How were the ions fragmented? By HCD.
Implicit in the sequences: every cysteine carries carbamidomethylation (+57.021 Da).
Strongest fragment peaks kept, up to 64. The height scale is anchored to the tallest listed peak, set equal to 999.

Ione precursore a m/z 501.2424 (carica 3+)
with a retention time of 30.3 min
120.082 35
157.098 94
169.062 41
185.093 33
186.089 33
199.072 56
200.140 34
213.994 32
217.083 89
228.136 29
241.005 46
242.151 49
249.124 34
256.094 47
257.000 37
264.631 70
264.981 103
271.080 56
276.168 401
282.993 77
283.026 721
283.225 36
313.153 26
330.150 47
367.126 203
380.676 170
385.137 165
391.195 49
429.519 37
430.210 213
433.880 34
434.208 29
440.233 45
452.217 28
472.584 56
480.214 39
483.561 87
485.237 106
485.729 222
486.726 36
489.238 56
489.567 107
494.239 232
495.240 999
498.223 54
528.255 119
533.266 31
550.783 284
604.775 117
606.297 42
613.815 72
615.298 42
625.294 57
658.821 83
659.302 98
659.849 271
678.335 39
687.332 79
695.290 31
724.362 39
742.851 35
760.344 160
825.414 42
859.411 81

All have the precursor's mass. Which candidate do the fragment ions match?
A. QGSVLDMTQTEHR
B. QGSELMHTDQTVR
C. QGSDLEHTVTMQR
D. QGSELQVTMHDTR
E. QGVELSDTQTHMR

Option D: QGSELQVTMHDTR. The b and y ions that match come to 4 for A, 6 for B, 4 for C, 16 for D and 3 for E.

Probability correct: 0.99
Assignments: 169.06 [b2-NH3]; 186.09 [b2]; 199.07 [internal-SE-H2O]; 200.14 [internal-QV-CO]; 217.08 [internal-SE]; 228.14 [internal-QV]; 242.15 [internal-LQ]; 256.09 [b3-NH3]; 264.63 [y4^2]; 276.17 [y2]; 330.15 [y5^2]; 380.68 [y6^2]; 385.14 [b4-NH3]; 391.20 [y3]; 430.21 [y7^2]; 485.24 [y8-H2O^2]; 485.73 [y8-NH3^2]; 494.24 [y8^2]; 495.24 [precursor-H2O^3]; 498.22 [b5-NH3]; 528.26 [y4]; 550.78 [y9^2]; 604.78 [b11-H2O^2]; 606.30 [y10-H2O^2]; 615.30 [y10^2]; 625.29 [b6-H2O]; 658.82 [y11^2]; 659.30 [y5]; 687.33 [y12^2]; 724.36 [b7-H2O]; 760.34 [y6]; 825.41 [b8-H2O]; 859.41 [y7]